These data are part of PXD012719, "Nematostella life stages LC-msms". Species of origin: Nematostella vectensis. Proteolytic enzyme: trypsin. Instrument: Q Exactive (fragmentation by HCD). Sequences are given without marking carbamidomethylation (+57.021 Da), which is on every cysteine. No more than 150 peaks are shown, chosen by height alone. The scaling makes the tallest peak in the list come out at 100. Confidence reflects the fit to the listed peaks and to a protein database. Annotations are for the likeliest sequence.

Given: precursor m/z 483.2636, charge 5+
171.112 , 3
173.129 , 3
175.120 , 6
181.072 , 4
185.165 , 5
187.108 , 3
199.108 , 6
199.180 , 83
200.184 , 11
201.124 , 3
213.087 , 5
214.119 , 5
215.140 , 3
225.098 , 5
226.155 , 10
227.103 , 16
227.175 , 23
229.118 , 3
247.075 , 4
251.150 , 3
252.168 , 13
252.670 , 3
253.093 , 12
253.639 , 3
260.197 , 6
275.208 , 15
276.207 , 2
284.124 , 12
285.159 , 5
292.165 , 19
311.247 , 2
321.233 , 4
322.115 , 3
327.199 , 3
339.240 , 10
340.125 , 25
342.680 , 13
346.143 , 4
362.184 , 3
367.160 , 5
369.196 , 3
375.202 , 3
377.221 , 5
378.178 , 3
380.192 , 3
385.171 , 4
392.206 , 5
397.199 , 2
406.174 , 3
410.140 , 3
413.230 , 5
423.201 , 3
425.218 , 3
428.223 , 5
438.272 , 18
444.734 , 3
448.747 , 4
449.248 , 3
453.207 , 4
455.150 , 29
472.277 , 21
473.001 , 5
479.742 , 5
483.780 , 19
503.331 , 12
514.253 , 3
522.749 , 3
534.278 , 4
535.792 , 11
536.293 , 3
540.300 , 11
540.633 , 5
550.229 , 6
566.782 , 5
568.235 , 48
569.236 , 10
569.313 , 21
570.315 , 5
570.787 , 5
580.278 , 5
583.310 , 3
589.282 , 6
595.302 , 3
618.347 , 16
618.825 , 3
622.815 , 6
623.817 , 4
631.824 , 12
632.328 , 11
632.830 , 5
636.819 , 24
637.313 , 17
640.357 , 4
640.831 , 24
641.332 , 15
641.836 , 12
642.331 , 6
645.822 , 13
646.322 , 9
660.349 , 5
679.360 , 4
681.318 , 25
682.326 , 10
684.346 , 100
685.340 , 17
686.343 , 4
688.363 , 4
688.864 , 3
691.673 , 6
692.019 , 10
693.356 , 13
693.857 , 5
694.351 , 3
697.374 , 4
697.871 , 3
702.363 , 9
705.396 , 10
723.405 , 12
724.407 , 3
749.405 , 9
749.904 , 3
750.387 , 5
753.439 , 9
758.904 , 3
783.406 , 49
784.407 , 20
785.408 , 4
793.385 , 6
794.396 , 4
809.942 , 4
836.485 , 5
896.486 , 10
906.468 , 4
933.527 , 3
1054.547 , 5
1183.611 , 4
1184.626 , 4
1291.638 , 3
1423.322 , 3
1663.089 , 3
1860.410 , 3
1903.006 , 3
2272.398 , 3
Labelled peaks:
| m/z | ion |
|---|---|
| 275.21 | y2 |
| 438.27 | y3 |
| 569.31 | y4 |
| 285.16 | y4++ |
| 684.35 | y5 |
| 783.41 | y6 |
| 392.21 | y6++ |
| 896.49 | y7 |
| 448.75 | y7++ |
| 1054.55 | y9 |
| 1183.61 | y10 |
| 640.83 | y11++ |
| 697.37 | y12++ |
| 809.94 | y14++ |
| 540.30 | y14+++ |
| 691.67 | y18+++ |
| 227.18 | b2 |
| 758.90 | b14++ |
| 631.82 | y11-H2O++ |
| 688.36 | y12-H2O++ |
| 750.39 | b14-NH3++ |
| 199.18 | a2 |
| 284.12 | internal PEG |
| 322.12 | internal DSH-H2O |
| 339.24 | internal PKL |
| 340.13 | internal DSH |
| 346.14 | internal VDM |
| 385.17 | internal PEGT |
| 410.14 | internal DMY |
| 453.21 | internal IDSH |
| 455.15 | internal DSHD |
| 200.18 | a2 isotope |
| 449.25 | y7++ isotope |
| 540.63 | y14+++ isotope |
| 570.32 | y4 isotope |
| 632.33 | y11-H2O++ isotope |
| 632.83 | y11-H2O++ 2nd isotope |
| 641.33 | y11++ isotope |
| 641.84 | y11++ 2nd isotope |
| 642.33 | y11++ 3rd isotope |
| 688.86 | y12-H2O++ isotope |
| 697.87 | y12++ isotope |
| 784.41 | y6 isotope |
| 785.41 | y6 2nd isotope |
Assignment: IIIDSHDPKLPEGTIVDMYKK
Probability correct: 0.99
Mods: none; Molecular formula: C109H178N26O33S; Theoretical neutral mass: 2411.2770 Da; Intensity explained: 47%; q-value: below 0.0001; Source protein: 2-oxoisovalerate dehydrogenase subunit alpha (NEMVEDRAFT_v1g183894, A7RZV6); Species: Nematostella vectensis; Measured neutral mass: 2411.282 Da